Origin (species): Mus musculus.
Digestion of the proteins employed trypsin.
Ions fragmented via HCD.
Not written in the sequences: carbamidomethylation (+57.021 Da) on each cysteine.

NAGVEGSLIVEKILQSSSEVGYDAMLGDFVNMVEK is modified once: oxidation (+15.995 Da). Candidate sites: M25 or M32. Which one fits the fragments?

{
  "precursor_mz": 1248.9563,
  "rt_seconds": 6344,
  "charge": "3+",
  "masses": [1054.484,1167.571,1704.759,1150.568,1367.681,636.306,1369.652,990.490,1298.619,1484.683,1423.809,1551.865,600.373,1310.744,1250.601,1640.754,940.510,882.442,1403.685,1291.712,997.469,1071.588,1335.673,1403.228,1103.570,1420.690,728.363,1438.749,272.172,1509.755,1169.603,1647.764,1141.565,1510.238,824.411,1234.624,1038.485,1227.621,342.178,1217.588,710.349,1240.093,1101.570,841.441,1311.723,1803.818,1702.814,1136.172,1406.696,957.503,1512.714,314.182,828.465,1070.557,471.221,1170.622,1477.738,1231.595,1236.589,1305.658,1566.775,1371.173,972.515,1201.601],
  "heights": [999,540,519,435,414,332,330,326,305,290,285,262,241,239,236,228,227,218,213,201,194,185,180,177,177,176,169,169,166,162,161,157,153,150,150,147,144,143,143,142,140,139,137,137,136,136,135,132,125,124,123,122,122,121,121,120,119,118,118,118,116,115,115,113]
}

Evidence: y5 at 636.306, y9 at 1054.484 and y10 at 1167.571. Fits M32. Does not fit M25. The modification sits at M32, so the peptide is NAGVEGSLIVEKILQSSSEVGYDAMLGDFVNM[Oxidation]VEK.

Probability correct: 0.99
Peak assignments: 314.182: a4, 342.178: b4, 471.221: b5, 636.306: y5, 710.349: b8-H2O, 728.363: b8, 824.411: b9-NH3, 841.441: b9, 882.442: y7, 940.510: b10, 990.490: y9-CH4SO, 997.469: y8, 1054.484: y9, 1103.570: y10-CH4SO, 1150.568: y10-NH3, 1167.571: y10, 1227.621: precursor-CH4SO³⁺, 1234.624: y11-CH4SO, 1298.619: y11, 1305.658: y12-CH4SO, 1310.744: b13, 1369.652: y12, 1420.690: y13-CH4SO, 1423.809: b14, 1484.683: y13, 1551.865: b15, 1647.764: y14, 1704.759: y15, 1803.818: y16